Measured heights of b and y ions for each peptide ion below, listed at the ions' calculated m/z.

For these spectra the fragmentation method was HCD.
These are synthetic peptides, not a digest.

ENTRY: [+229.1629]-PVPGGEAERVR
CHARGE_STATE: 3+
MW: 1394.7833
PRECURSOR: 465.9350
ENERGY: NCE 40
        mass    abundance   annotation
     175.119         1.00          y_1
     215.648         0.07      y_3(2+)
     274.187         0.07          y_2
     280.169         0.02      y_4(2+)
     315.688         0.16      y_5(2+)
     327.223         0.03          b_1
     426.291         0.42          b_2
     430.288         0.03          y_3
     437.230         0.04      y_8(2+)
     485.757         0.44      y_9(2+)
     535.291         0.03     y_10(2+)
     559.331         0.03          y_4
     561.809         0.04      b_9(2+)
     580.366         0.04          b_4
     630.368         0.03          y_5
     637.387         0.08          b_5
     766.430         0.06          b_6
     816.432         0.24          y_7
     837.467         0.02          b_7
     873.454         0.03          y_8
     970.506         0.12          y_9
    1069.575         0.01         y_10

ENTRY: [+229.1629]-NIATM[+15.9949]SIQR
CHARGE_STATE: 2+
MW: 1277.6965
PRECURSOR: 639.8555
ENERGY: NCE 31
        mass    abundance   annotation
     175.119         1.00          y_1
     344.213         0.83          b_1
     416.262         0.17          y_3
     457.297         0.67          b_2
     503.294         0.17          y_4
     528.334         0.67          b_3
     629.382         0.50          b_4
     822.414         0.17          y_7
     863.449         0.33          b_6
     935.498         0.17          y_8
     976.534         0.17          b_7
    1104.592         0.17          b_8

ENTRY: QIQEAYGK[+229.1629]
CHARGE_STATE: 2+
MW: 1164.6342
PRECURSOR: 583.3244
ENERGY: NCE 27
        mass    abundance   annotation
     242.150         0.22          b_2
     370.208         0.13          b_3
     376.276         0.11          y_1
     433.297         0.92          y_2
     462.753         0.12      y_6(2+)
     499.251         0.07          b_4
     570.288         0.09          b_5
     596.361         1.00          y_3
     667.398         0.55          y_4
     796.440         0.44          y_5
     924.499         0.44          y_6

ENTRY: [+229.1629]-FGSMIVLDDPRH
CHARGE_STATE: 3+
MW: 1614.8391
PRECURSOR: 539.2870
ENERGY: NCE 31
        mass    abundance   annotation
     156.077         0.18          y_1
     205.119         0.06      y_3(2+)
     262.632         0.02      y_4(2+)
     320.146         0.02      y_5(2+)
     376.688         0.09      y_6(2+)
     409.231         1.00          y_3
     426.222         0.04      y_7(2+)
     521.292         0.17          b_3
     524.258         0.05          y_4
     639.284         0.16          y_5
     652.333         0.63          b_4
     730.892         0.02     b_11(2+)
     752.369         0.23          y_6
     765.417         0.48          b_5
     851.437         0.14          y_7
     864.485         0.17          b_6

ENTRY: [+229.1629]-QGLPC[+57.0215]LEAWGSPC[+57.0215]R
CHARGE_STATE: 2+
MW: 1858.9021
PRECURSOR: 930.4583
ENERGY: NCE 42
        mass    abundance   annotation
     175.119         0.23          y_1
     335.150         0.02          y_2
     358.229         0.60          b_1
     415.250         1.00          b_2
     432.202         0.18          y_3
     519.234         0.06          y_4
     528.334         0.47          b_3
     576.256         0.09          y_5
     625.387         0.02          b_4
     762.335         0.06          y_6
     785.418         0.09          b_5
     833.372         0.15          y_7
     898.502         0.03          b_6
     962.415         0.03          y_8
    1027.544         0.05          b_7
    1075.499         0.02          y_9
    1098.582         0.03          b_8
    1235.530         0.02         y_10
    1332.582         0.08         y_11
    1502.688         0.02         y_13

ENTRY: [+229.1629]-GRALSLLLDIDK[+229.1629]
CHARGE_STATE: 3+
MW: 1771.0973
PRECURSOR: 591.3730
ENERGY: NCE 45
        mass    abundance   annotation
     222.150         0.17      b_2(2+)
     257.669         0.03      b_3(2+)
     287.192         0.08          b_1
     314.211         0.07      b_4(2+)
     357.727         0.34      b_5(2+)
     376.276         1.00          y_1
     414.269         0.34      b_6(2+)
     443.293         0.08          b_2
     470.811         0.33      b_7(2+)
     491.303         0.55          y_2
     514.330         0.04          b_3
     527.353         0.06      b_8(2+)
     584.866         0.37      b_9(2+)
     604.387         0.39          y_3
     627.414         0.06          b_4
     698.922         0.03     b_11(2+)
     714.446         0.20          b_5
     719.414         0.40          y_4
     827.530         0.23          b_6
     832.498         0.16          y_5
     940.614         0.14          b_7
     945.582         0.05          y_6
    1168.725         0.20          b_9

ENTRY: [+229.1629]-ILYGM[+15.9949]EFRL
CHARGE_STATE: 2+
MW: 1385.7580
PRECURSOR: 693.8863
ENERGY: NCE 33
        mass    abundance   annotation
     132.102         0.01          y_1
     288.203         0.05          y_2
     343.254         0.85          b_1
     435.271         1.00          y_3
     456.338         0.55          b_2
     564.314         0.07          y_4
     628.339         0.26      b_8(2+)
     676.423         0.19          b_4
     768.371         0.10          y_6
     823.459         0.09          b_5
     931.434         0.12          y_7
     952.501         0.32          b_6
    1044.518         0.22          y_8
    1099.570         0.07          b_7

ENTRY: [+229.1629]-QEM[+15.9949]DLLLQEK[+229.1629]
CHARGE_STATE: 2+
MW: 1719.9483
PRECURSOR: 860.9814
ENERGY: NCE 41
        mass    abundance   annotation
     358.229         1.00          b_1
     376.276         0.83          y_1
     487.271         0.68          b_2
     505.318         0.45          y_2
     633.377         0.45          y_3
     746.461         0.36          y_4
     749.334         0.23          b_4
     859.545         0.17          y_5
     862.418         0.09          b_5
     972.629         0.19          y_6
     975.502         0.06          b_6
    1087.656         0.09          y_7

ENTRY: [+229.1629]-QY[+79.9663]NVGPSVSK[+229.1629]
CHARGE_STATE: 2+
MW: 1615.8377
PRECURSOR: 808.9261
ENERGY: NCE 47
        mass    abundance   annotation
     358.229         1.00          b_1
     376.276         0.41          y_1
     463.308         0.58          y_2
     562.376         0.13          y_3
     601.258         0.27          b_2
     649.408         0.07          y_4
     715.301         0.60          b_3
     746.461         0.21          y_5
     803.482         0.29          y_6
     814.370         0.13          b_4
     871.391         0.10          b_5
     902.551         0.05          y_7
    1016.594         0.02          y_8

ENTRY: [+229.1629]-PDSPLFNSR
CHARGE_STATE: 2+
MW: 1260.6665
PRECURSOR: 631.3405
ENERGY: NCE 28
        mass    abundance   annotation
     175.119         0.20          y_1
     442.250         1.00          b_2
     529.282         0.20          b_3
     739.419         0.20          b_5
     820.431         0.60          y_7
     886.487         0.10          b_6

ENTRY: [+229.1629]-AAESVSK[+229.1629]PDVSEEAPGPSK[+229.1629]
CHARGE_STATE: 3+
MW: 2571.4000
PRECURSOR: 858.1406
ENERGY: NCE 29
        mass    abundance   annotation
     280.684         0.03      y_3(2+)
     301.207         0.13          b_1
     357.721         0.11      y_5(2+)
     372.244         0.07          b_2
     376.276         0.10          y_1
     393.240         0.02      y_6(2+)
     463.308         0.03          y_2
     501.287         0.13          b_3
     560.361         0.17          y_3
     566.342         0.32      b_7(2+)
     588.319         0.09          b_4
     614.869         0.01      b_8(2+)
     617.382         0.16          y_4
     672.382         0.99      b_9(2+)
     687.387         0.08          b_5
     714.435         1.00          y_5
     721.916         0.11     b_10(2+)
     765.432         0.09     b_11(2+)
     774.419         0.07          b_6
     785.472         0.21          y_6
     829.954         0.19     b_12(2+)
     894.475         0.45     b_13(2+)
     900.001         0.04     y_13(2+)
     914.514         0.10          y_7
     929.994         0.50     b_14(2+)
     943.517         0.09     y_14(2+)
     978.520         0.03     b_15(2+)
     993.051         0.03     y_15(2+)
    1007.031         0.04     b_16(2+)
    1036.567         0.06     y_16(2+)
    1043.557         0.06          y_8
    1101.089         0.03     y_17(2+)
    1130.589         0.13          y_9
    1136.607         0.06     y_18(2+)
    1229.657         0.28         y_10
    1343.757         0.04          b_9
    1441.737         0.17         y_12
    1658.900         0.01         b_12
    1787.943         0.03         b_13
    1858.980         0.06         b_14

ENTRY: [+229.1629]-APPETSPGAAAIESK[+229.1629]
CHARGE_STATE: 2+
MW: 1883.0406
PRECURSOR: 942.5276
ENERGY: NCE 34
        mass    abundance   annotation
     301.207         1.00          b_1
     376.276         0.28          y_1
     398.260         0.16          b_2
     463.308         0.57          y_2
     536.814         0.09      y_9(2+)
     580.330         0.01     y_10(2+)
     592.350         0.45          y_3
     624.355         0.15          b_4
     705.434         0.30          y_4
     725.403         0.11          b_5
     743.901         0.07     y_13(2+)
     776.472         0.33          y_5
     792.428         0.82     y_14(2+)
     812.435         0.15          b_6
     847.509         0.27          y_6
     918.546         0.12          y_7
     966.509         0.03          b_8
     975.567         0.14          y_8
    1037.547         0.04          b_9
    1072.620         0.81          y_9
    1108.584         0.05         b_10
    1159.652         0.20         y_10
    1179.621         0.05         b_11
    1260.700         0.14         y_11
    1292.705         0.03         b_12
    1389.742         0.06         y_12
    1421.747         0.03         b_13
    1486.795         0.14         y_13
    1583.848         0.25         y_14

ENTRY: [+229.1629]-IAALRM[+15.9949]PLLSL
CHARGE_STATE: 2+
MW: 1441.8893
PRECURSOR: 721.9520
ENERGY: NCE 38
        mass    abundance   annotation
     132.102         0.12          y_1
     219.134         0.56          y_2
     332.218         0.09          y_3
     343.254         1.00          b_1
     377.760         0.76      b_5(2+)
     414.291         0.42          b_2
     445.302         0.02          y_4
     451.278         0.13      b_6(2+)
     485.328         0.48          b_3
     499.805         0.04      b_7(2+)
     542.355         0.29          y_5
     556.347         0.17      b_8(2+)
     598.413         0.36          b_4
     612.889         0.17      b_9(2+)
     656.405         0.09     b_10(2+)
     754.514         0.09          b_5
     845.491         0.01          y_7
    1029.613         0.03          y_9
    1111.686         0.05          b_8
    1224.770         0.41          b_9

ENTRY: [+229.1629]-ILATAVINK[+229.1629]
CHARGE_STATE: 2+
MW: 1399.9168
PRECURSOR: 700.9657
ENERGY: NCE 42
        mass    abundance   annotation
     343.254         1.00          b_1
     376.276         0.48          y_1
     456.338         0.60          b_2
     473.300         0.07      y_7(2+)
     490.319         0.52          y_2
     527.375         0.44          b_3
     603.403         0.44          y_3
     628.423         0.37          b_4
     699.460         0.47          b_5
     702.471         0.18          y_4
     773.508         0.13          y_5
     798.529         0.34          b_6
     874.556         0.17          y_6
     911.613         0.09          b_7
     945.593         0.13          y_7
    1025.656         0.03          b_8
    1058.677         0.14          y_8